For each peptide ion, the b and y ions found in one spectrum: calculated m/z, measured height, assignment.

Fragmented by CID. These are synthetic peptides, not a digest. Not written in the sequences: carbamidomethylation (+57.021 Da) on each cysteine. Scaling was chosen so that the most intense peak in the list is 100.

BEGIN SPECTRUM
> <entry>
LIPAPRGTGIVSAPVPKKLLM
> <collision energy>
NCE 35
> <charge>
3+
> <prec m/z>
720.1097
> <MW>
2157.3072
m/e RelativeIntensity annotation
227.175 2 b2
263.142 14 y2
316.712 1 y5^2+
324.228 1 b3
353.224 1 b7^2+
365.238 2 y6^2+
376.226 2 y3
395.265 1 b4
432.259 1 b9^2+
463.299 11 y8^2+
492.318 2 b5
498.817 3 y9^2+
504.321 7 y4
538.335 3 b11^2+
542.333 5 y10^2+
581.851 4 b12^2+
617.369 4 b13^2+
648.410 3 y12^2+
648.419 3 b6
665.896 5 b14^2+
705.441 14 b7
727.444 1 y14^2+
729.469 10 y6
763.956 3 b16^2+
806.488 6 b8
828.004 4 b17^2+
828.538 4 y7
834.005 1 y16^2+
863.510 2 b9
882.532 9 y17^2+
892.051 18 b18^2+
925.590 31 y8
948.593 59 b19^2+
966.577 100 y19^2+
976.594 3 b10
996.627 15 y9
1075.662 4 b11
1083.659 5 y10
1162.694 2 b12
1182.728 1 y11
1233.731 6 b13
1295.812 1 y12
1330.784 1 b14
1352.833 1 y13
1429.853 1 b15
1510.903 1 y15
END SPECTRUM

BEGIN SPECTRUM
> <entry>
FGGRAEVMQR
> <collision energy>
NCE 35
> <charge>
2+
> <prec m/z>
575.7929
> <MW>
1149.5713
m/e RelativeIntensity annotation
175.119 20 y1
205.097 6 b2
245.132 1 b5^2+
262.119 4 b3
303.178 9 y2
359.188 3 b7^2+
367.187 2 y6^2+
418.220 28 b4
424.708 3 b8^2+
434.218 27 y3
445.237 6 y7^2+
473.748 15 y8^2+
488.737 5 b9^2+
489.257 13 b5
502.259 13 y9^2+
533.286 92 y4
618.299 84 b6
662.329 36 y5
717.368 59 b7
733.366 100 y6
848.408 69 b8
889.467 1 y7
946.489 1 y8
976.467 76 b9
1003.510 1 y9
END SPECTRUM

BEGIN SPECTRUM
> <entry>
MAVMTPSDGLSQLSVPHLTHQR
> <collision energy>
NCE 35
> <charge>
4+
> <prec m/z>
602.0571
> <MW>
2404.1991
m/e RelativeIntensity annotation
175.119 3 y1
181.100 1 y4^3+
203.085 9 b2
271.146 1 y4^2+
302.153 18 b3
303.178 4 y2
327.688 3 y5^2+
396.217 4 y6^2+
396.560 4 y10^3+
433.194 16 b4
439.246 6 y11^3+
440.236 5 y3
444.744 18 y7^2+
468.257 37 y12^3+
494.278 39 y8^2+
524.958 13 y14^3+
534.241 24 b5
537.794 71 y9^2+
541.284 4 y4
563.301 11 y15^3+
594.336 58 y10^2+
624.662 61 y17^3+
631.294 3 b6
654.368 3 y5
658.345 100 y18^3+
658.365 100 y11^2+
701.684 77 b20^3+
701.881 77 y12^2+
702.025 77 y19^3+
718.326 3 b7
735.048 43 y20^3+
744.370 5 b21^3+
758.727 29 y21^3+
786.934 9 y14^2+
791.427 2 y6
833.353 4 b8
844.447 9 y15^2+
876.426 2 b17^2+
887.963 2 y16^2+
888.480 6 y7
890.375 24 b9
936.490 20 y17^2+
983.492 1 b19^2+
987.014 6 y18^2+
987.548 5 y8
1003.459 15 b10
1052.022 1 b20^2+
1074.580 1 y9
1090.491 2 b11
1102.068 1 y20^2+
1218.549 6 b12
1402.755 1 y12
END SPECTRUM

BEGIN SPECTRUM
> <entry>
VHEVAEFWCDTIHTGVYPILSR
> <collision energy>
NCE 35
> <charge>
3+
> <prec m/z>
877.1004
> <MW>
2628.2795
m/e RelativeIntensity annotation
262.151 2 y2
293.190 1 y5^2+
333.166 5 b6^2+
366.177 83 b3
375.235 11 y3
406.701 3 b7^2+
424.255 7 y7^2+
452.766 2 y8^2+
465.246 40 b4
488.319 3 y4
503.290 1 y9^2+
536.283 39 b5
571.819 38 y10^2+
585.372 55 y5
628.362 7 y11^2+
637.269 7 b10^2+
665.325 51 b6
678.885 41 y12^2+
687.793 10 b11^2+
736.399 20 y13^2+
744.335 7 b12^2+
748.435 74 y6
812.394 87 b7
812.864 87 b13^2+
847.504 46 y7
863.388 36 b14^2+
904.525 91 y8
941.433 56 b16^2+
998.473 31 b8
1005.573 100 y9
1022.965 49 b17^2+
1128.033 11 b19^2+
1142.632 76 y10
1158.504 7 b9
1255.716 10 y11
1273.531 28 b10
1356.763 12 y12
1374.578 4 b11
1471.790 5 y13
1487.662 17 b12
1631.821 3 y14
1782.790 1 b15
1817.900 2 y15
1964.969 1 y16
END SPECTRUM

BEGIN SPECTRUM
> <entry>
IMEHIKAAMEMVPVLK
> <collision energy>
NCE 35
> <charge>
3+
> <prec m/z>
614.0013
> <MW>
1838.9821
m/e RelativeIntensity annotation
180.136 1 y3^2+
245.132 6 b2
256.120 1 b4^2+
260.197 3 y2
278.197 1 y5^2+
343.717 2 y6^2+
359.265 1 y3
374.174 4 b3
376.710 1 b6^2+
408.238 1 y7^2+
412.228 4 b7^2+
447.747 8 b8^2+
456.318 33 y4
473.759 5 y8^2+
509.277 5 y9^2+
511.233 10 b4
513.267 15 b9^2+
555.386 17 y5
577.788 31 b10^2+
608.843 7 y11^2+
624.317 13 b5
643.309 14 b11^2+
665.385 20 y12^2+
686.427 35 y6
692.843 17 b12^2+
733.915 40 y13^2+
741.369 9 b13^2+
752.412 10 b6
790.904 15 b14^2+
798.436 100 y14^2+
815.470 32 y7
823.449 3 b7
847.446 15 b15^2+
863.956 29 y15^2+
894.487 11 b8
946.510 13 y8
1017.547 4 y9
1025.527 5 b9
1088.584 3 y10
1154.570 1 b10
1216.679 1 y11
1285.610 1 b11
1329.763 1 y12
1384.679 3 b12
END SPECTRUM

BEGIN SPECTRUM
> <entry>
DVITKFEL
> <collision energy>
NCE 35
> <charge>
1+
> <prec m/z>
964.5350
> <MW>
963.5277
m/e RelativeIntensity annotation
328.187 6 b3
408.213 1 y3
429.234 32 b4
536.308 21 y4
557.329 20 b5
637.356 40 y5
704.398 92 b6
750.440 15 y6
833.440 100 b7
849.508 11 y7
END SPECTRUM

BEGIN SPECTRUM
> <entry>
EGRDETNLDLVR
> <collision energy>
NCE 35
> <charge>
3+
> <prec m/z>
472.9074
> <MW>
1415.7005
m/e RelativeIntensity annotation
175.119 5 y1
194.139 2 y3^2+
251.653 2 y4^2+
274.187 20 y2
294.125 1 b5^2+
308.195 16 y5^2+
343.172 1 b3
344.648 3 b6^2+
365.216 9 y6^2+
387.271 48 y3
401.670 7 b7^2+
415.740 6 y7^2+
458.199 20 b4
458.212 20 b8^2+
480.261 1 y8^2+
502.298 100 y4
515.725 7 b9^2+
572.267 3 b10^2+
587.242 2 b5
615.382 30 y5
621.802 2 b11^2+
644.336 1 y11^2+
688.290 3 b6
729.425 11 y6
802.333 5 b7
915.417 1 b8
1030.444 1 b9
1143.528 1 b10
END SPECTRUM

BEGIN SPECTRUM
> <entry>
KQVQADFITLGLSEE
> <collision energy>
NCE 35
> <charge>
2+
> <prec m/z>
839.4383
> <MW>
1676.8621
m/e RelativeIntensity annotation
257.161 1 b2
277.103 8 y2
356.229 7 b3
364.135 23 y3
409.214 1 b7^2+
477.219 6 y4
484.288 7 b4
516.280 13 b9^2+
534.241 39 y5
555.325 9 b5
572.822 4 b10^2+
601.332 24 b11^2+
647.325 35 y6
657.874 33 b12^2+
670.352 21 b6
701.390 37 b13^2+
748.372 100 y7
765.912 34 b14^2+
817.420 36 b7
861.456 12 y8
930.504 97 b8
1008.525 14 y9
1031.552 36 b9
1123.552 7 y10
1144.636 97 b10
1194.589 7 y11
1201.658 15 b11
1314.742 55 b12
1322.647 8 y12
1401.774 17 b13
1421.716 3 y13
1530.816 1 b14
1549.774 1 y14
END SPECTRUM

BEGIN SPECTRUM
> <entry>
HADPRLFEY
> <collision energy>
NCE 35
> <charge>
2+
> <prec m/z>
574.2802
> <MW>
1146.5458
m/e RelativeIntensity annotation
182.081 1 y1
209.103 11 b2
289.146 1 b5^2+
311.124 1 y2
324.130 43 b3
345.688 1 b6^2+
412.719 1 y6^2+
419.222 1 b7^2+
421.183 1 b4
458.192 1 y3
470.232 1 y7^2+
483.743 12 b8^2+
505.751 1 y8^2+
577.284 1 b5
690.368 1 b6
727.377 1 y5
824.430 100 y6
837.437 1 b7
939.457 8 y7
966.479 1 b8
1010.494 5 y8
END SPECTRUM